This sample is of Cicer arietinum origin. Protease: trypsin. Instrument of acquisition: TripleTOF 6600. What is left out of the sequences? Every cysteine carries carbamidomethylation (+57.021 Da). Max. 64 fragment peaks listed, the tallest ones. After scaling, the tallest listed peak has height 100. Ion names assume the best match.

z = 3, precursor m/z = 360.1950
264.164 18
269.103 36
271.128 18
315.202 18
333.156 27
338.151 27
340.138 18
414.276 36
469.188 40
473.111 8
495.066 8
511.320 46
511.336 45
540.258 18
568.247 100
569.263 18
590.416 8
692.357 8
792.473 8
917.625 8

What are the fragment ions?
y3 +APK: 315.202
y4 +V: 414.276
y5 +P: 511.320
b2 +MH: 269.103
b3 +A: 340.138
b4 +E: 469.188
b5 +V: 568.247
b6++ +P: 333.156
y8-H2O: 792.473
a5: 540.258

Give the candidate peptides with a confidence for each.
{"MHAEVPVAPK": 0.99}